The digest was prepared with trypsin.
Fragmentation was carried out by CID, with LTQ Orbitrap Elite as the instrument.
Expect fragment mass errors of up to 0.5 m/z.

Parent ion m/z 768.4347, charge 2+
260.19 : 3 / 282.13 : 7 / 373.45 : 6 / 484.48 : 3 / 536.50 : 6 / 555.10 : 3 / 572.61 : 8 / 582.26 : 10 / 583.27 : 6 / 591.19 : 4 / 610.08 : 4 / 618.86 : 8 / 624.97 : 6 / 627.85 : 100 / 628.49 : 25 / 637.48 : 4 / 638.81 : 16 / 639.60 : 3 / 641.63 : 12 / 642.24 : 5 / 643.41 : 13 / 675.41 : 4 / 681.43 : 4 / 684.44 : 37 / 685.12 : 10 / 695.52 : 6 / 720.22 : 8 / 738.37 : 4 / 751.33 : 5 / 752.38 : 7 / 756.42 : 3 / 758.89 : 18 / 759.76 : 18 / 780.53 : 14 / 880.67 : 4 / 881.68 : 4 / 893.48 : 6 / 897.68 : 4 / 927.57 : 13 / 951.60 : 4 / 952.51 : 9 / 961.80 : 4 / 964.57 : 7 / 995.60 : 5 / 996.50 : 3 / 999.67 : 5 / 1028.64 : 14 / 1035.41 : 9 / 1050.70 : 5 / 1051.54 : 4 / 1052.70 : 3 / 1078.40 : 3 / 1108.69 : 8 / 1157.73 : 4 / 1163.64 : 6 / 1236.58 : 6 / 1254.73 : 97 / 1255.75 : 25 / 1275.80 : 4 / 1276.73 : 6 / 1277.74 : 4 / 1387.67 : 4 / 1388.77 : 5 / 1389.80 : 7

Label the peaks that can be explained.
m/z 260.19: y2 +LK
m/z 373.45: y3 +L
m/z 643.41: y6 +AAQ
m/z 780.53: y7 +H
m/z 927.57: y8 +F
m/z 1028.64: y9 +T
m/z 1157.73: y10 +E
m/z 1254.73: y11 +P
m/z 627.85: y11++
m/z 684.44: y12++ +L
m/z 282.13: b3 +PAL
m/z 756.42: b7
m/z 893.48: b8 +H
m/z 964.57: b9 +A
m/z 1163.64: b11 +AQ
m/z 582.26: b11++
m/z 1276.73: b12 +L
m/z 638.81: b12++
m/z 1389.80: b13 +L
m/z 738.37: b7-H2O
m/z 1255.75: y11 isotope
m/z 1277.74: b12 isotope

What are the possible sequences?
PALPETFHAAQLLK
ID confidence: 0.99
Runners-up: n/a

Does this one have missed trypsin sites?
It has none.